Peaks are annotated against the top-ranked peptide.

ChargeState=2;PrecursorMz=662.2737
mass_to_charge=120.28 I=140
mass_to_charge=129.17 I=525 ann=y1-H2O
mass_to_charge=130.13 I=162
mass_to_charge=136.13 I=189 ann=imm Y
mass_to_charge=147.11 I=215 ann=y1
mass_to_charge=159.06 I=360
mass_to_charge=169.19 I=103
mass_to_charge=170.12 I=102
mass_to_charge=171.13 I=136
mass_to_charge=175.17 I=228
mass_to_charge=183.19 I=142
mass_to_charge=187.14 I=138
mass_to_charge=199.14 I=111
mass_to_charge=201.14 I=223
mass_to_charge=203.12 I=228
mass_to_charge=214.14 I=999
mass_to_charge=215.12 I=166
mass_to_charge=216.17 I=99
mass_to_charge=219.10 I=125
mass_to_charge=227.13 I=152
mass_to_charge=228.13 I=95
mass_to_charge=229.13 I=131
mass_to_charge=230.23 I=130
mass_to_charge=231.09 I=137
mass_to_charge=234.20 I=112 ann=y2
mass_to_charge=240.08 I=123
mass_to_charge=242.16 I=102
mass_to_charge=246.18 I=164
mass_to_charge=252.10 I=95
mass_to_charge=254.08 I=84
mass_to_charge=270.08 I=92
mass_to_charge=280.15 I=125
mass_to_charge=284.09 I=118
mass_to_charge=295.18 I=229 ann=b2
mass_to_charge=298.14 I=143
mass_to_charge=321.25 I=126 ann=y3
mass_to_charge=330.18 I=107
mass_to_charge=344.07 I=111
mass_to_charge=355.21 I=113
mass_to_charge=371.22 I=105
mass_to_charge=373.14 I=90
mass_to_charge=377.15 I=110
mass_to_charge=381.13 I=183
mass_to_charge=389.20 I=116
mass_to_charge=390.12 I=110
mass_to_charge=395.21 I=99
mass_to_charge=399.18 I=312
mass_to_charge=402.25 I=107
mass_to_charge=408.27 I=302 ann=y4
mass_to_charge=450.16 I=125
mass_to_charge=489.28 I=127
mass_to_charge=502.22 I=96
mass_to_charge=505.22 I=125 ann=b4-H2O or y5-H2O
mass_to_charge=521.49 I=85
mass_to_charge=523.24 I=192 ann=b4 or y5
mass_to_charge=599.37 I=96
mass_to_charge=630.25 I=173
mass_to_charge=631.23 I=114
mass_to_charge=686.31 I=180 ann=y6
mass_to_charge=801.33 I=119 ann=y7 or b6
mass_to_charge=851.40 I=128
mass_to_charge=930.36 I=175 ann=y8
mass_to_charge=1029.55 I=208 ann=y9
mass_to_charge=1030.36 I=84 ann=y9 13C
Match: FM[+15.9949]VEDYDSSSK, high, 99%
PTMs: oxidation on M2
Theoretical neutral mass: 1322.5336 Da
Mass error: -0.6 ppm
Intensity explained: 27%
From protein: 1-phosphatidylinositol 4,5-bisphosphate phosphodiesterase delta-1 (Plcd1, Q8R3B1)
Location: 702-712
Species: Mus musculus
Stretches of unproven order: F1-M2, E4-D5, Y6-D7

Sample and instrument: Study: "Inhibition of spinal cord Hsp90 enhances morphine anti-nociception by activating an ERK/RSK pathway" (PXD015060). Derived from Mus musculus. Sample conditions: material: spinal cord lysate; extract: SDS-PAGE gel slice, in-gel trypsin digest. Measured on Orbitrap Fusion Lumos. Fragment masses are of low resolution, good to about 0.5 m/z.